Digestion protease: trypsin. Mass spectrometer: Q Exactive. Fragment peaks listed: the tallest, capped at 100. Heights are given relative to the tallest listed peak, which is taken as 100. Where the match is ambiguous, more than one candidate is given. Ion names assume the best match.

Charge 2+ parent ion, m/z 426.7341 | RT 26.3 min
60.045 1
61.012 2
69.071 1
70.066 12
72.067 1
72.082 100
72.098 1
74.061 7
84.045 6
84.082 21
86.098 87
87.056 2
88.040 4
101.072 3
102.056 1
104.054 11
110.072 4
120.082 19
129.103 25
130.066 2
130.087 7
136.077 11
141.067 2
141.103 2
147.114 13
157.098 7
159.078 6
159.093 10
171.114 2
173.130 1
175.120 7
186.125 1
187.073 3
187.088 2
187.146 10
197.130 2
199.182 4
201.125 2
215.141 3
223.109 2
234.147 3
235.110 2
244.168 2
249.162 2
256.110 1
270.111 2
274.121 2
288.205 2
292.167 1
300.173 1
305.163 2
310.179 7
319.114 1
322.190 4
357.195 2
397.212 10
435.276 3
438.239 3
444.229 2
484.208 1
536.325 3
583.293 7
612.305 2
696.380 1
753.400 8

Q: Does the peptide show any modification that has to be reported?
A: Negative.

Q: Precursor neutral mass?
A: 851.454 Da [(m/z − 1.00728) × 2].

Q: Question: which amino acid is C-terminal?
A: K = lysine.

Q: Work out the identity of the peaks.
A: 147.114 (y1); 310.179 (y2); 397.212 (y3); 583.293 (y4); 696.380 (y5); 753.400 (y6); 157.098 (b2); 130.087 (y1-NH3); 292.167 (y2-H2O); 129.103 (a2); 171.114 (int GL); 256.110 (int WS-H2O); 274.121 (int WS); 300.173 (int LW); 357.195 (int GLW); 444.229 (int GLWS); 60.045 (imm. S); 72.082 (imm. V); 84.082 (imm. K-NH3); 86.098 (imm. L/I); 136.077 (imm. Y); 159.093 (imm. W)

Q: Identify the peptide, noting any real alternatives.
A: VGLWSYK 0.99

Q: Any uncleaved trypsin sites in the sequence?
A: No, none.

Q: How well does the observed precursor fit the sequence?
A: Referenced to the computed m/z of 426.7343, the error is -0.6 ppm.

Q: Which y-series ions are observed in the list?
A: y1, y2, y3, y4, y5 and y6.

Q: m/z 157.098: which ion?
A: The ion b2 gives the peak at m/z 157.098; it corresponds to the first 2 residues (VG), charge 1+.